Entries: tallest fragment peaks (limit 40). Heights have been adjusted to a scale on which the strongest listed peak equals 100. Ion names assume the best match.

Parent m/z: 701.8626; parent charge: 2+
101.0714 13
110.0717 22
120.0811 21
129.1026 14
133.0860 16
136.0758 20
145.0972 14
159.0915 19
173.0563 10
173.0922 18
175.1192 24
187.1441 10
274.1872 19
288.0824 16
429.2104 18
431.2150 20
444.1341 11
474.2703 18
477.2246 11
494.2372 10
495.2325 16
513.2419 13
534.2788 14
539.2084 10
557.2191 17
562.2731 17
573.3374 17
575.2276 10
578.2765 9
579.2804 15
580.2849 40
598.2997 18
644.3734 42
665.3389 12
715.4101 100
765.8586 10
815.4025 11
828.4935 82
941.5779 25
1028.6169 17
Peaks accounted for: {"175.12": "y1 +R", "274.19": "y2 +V", "474.27": "y4 +AE", "573.34": "y5 +V", "644.37": "y6 +A", "715.41": "y7 +A", "828.49": "y8 +I", "941.58": "y9 +L", "1028.62": "y10 +S", "173.06": "b2 +DG", "288.08": "b3 +N(deam)", "575.23": "b6 +SSL", "444.13": "b5-H2O", "557.22": "b6-H2O"}
Candidates, best first:
1. DGN(deam)SSLIAAVAEVR (almost certain)
Molecular formula: C58H99N17O23
Calculated mass: 1401.7100 Da
Precursor error: +0.5 ppm
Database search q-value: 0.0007
Measured neutral mass: 1401.711 Da

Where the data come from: Sample organism: Cricetulus griseus. The study characterises the cell surface proteome (surfaceome) of Chinese hamster ovary (CHO) production cells by cell surface capture of N-glycoproteins, combined with mRNA expression data, to find growth and survival signaling receptors and ligands. It is a descriptive inventory without experimental groups. Cell surface glycans oxidised with periodate, labelled with biocytin hydrazide; lysis, trypsin digestion, streptavidin capture of glycopeptides, PNGaseF release; nano-LC-ESI-MS/MS on Q Exactive HF-X. Sample details: strain: CHO cells; material: cells; extract: cell surface capture N-glycopeptides (biotin hydrazide, streptavidin, PNGaseF release). Digestion was done with trypsin. Instrument of acquisition: Q Exactive HF-X.